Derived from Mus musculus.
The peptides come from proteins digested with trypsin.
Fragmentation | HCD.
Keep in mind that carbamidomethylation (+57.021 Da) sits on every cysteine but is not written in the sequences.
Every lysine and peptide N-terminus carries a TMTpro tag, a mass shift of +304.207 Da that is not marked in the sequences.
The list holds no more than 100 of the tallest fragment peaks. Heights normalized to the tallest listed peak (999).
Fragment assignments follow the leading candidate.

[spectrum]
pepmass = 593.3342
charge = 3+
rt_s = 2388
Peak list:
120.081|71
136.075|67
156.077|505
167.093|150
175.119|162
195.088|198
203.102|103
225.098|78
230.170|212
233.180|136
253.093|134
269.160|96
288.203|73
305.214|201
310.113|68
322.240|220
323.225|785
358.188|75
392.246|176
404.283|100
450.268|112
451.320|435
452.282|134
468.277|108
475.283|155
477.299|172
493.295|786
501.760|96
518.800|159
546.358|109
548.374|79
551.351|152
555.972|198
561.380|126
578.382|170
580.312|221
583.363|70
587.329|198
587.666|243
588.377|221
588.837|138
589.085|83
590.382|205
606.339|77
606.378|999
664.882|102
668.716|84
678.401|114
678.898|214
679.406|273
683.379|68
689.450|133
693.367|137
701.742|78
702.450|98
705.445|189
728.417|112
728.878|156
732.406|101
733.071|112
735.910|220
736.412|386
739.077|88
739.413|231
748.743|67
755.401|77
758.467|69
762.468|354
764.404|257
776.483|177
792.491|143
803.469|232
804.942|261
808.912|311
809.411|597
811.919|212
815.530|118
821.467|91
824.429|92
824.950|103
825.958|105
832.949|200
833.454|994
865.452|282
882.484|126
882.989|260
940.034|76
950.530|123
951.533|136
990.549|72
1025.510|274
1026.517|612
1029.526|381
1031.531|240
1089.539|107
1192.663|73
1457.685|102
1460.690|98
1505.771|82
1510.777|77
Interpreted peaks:
175.119	y1 +R
693.367	y6
764.404	y7 +A
865.452	y8 +T
501.760	y9++ +H
1089.539	y10 +S
477.299	b2 +TA
590.382	b3 +L
689.450	b4 +V
776.483	b5 +S
664.882	b11++
758.467	b5-H2O
606.339	b10-H2O++
587.329	p-H2O+++
120.081	imm(F)
305.214	intact tag
587.666	p-H2O+++ 13C
Peptide: TALVSHTAGSVQFR
Confidence: 0.90
Modifications: only the fixed ones
Molecular formula: C72[13C]7H129N21[15N]2O23
Matched intensity: 14%
Bond coverage: 9 of 13
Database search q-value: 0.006
Species: Mus musculus